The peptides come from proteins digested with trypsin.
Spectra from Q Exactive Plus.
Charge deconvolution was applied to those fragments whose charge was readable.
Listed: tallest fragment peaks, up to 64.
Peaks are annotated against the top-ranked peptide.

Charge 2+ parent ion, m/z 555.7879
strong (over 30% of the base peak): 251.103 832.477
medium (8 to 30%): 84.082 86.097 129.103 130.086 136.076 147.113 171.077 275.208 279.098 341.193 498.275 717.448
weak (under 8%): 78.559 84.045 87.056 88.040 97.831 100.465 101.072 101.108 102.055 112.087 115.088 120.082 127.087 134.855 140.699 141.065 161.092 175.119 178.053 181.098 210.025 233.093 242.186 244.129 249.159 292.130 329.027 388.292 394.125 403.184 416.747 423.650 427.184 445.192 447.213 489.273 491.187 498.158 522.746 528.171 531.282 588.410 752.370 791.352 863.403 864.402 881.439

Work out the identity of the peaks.
| m/z | ion |
|---|---|
| 84.045 | imm(E-H2O) |
| 84.082 | imm(K-NH3) |
| 86.097 | imm(L/I) |
| 88.040 | a_1 |
| 101.108 | imm(K) |
| 102.055 | imm(E) |
| 129.103 | y_1-H2O |
| 130.086 | y_1-NH3 |
| 136.076 | imm(Y) |
| 147.113 | y_1 |
| 242.186 | int. IK |
| 251.103 | a_2 |
| 275.208 | y_2 |
| 279.098 | b_2 |
| 388.292 | y_3 |
| 394.125 | b_3 |
| 416.747 | y_7++ |
| 445.192 | int. DETV |
| 489.273 | y_8-H2O++ |
| 498.275 | y_8++ |
| 588.410 | y_5 |
| 717.448 | y_6 |
| 832.477 | y_7 |

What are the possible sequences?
{"DYDETVIKK": "very strong, 99%"}

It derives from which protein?
GLPGLI family protein (SAMN05444388_101458, A0A1M5GKU0), residues 267 to 275.